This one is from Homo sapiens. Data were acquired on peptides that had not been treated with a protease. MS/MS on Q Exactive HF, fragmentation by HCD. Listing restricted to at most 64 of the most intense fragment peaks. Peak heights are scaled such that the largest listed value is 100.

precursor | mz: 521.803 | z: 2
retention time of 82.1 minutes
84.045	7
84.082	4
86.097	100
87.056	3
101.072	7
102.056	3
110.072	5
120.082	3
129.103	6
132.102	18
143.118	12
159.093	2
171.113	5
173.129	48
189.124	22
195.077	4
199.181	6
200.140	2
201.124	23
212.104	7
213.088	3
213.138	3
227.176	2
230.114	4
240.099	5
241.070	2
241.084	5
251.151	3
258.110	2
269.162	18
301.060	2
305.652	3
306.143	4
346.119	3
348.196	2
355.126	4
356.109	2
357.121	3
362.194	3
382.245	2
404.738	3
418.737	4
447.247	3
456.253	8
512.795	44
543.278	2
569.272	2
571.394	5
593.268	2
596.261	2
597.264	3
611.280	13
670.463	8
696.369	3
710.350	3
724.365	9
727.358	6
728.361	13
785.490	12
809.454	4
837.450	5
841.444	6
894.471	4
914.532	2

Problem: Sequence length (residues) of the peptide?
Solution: 9 residues long.

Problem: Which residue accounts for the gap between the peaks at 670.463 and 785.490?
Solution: The gap equals 115.027 and corresponds to aspartate (D), which has a residue mass of 115.027.

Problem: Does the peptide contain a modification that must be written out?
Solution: Nope.

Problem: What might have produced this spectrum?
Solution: QEDVRLIGL, 99%

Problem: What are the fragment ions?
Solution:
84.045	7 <immonium E-H2O>
84.082	4 <unassigned>
86.097	100 <immonium L/I>
87.056	3 <unassigned>
101.072	7 <a1>
102.056	3 <immonium E>
110.072	5 <unassigned>
120.082	3 <unassigned>
129.103	6 <unassigned>
132.102	18 <y1>
143.118	12 <unassigned>
159.093	2 <unassigned>
171.113	5 <y2-H2O>
173.129	48 <unassigned>
189.124	22 <y2>
195.077	4 <unassigned>
199.181	6 <int. LI-CO>
200.140	2 <unassigned>
201.124	23 <unassigned>
212.104	7 <unassigned>
213.088	3 <unassigned>
213.138	3 <unassigned>
227.176	2 <int. LI>
230.114	4 <a2>
240.099	5 <b2-H2O>
241.070	2 <unassigned>
241.084	5 <b2-NH3>
251.151	3 <unassigned>
258.110	2 <b2>
269.162	18 <unassigned>
301.060	2 <unassigned>
305.652	3 <b5-H2O++>
306.143	4 <b5-NH3++>
346.119	3 <unassigned>
348.196	2 <unassigned>
355.126	4 <b3-H2O>
356.109	2 <b3-NH3>
357.121	3 <unassigned>
362.194	3 <b6-H2O++>
382.245	2 <unassigned>
404.738	3 <unassigned>
418.737	4 <b7-H2O++>
447.247	3 <b8-H2O++>
456.253	8 <b8++>
512.795	44 <prec-H2O++>
543.278	2 <unassigned>
569.272	2 <unassigned>
571.394	5 <y5>
593.268	2 <unassigned>
596.261	2 <unassigned>
597.264	3 <unassigned>
611.280	13 <b5-NH3>
670.463	8 <y6>
696.369	3 <unassigned>
710.350	3 <unassigned>
724.365	9 <b6-NH3>
727.358	6 <unassigned>
728.361	13 <unassigned>
785.490	12 <y7>
809.454	4 <unassigned>
837.450	5 <b7-NH3>
841.444	6 <unassigned>
894.471	4 <b8-NH3>
914.532	2 <y8>

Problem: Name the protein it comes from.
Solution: U5 small nuclear ribonucleoprotein 200 kDa helicase (SNRNP200, O75643), residues 643 to 651.

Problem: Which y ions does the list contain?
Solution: y1, y2, y5, y6, y7 and y8.

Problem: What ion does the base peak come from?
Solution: Peak m/z 86.097 -> immonium L/I: the immonium ion of leucine or isoleucine.

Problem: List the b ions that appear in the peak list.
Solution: b2 and b8.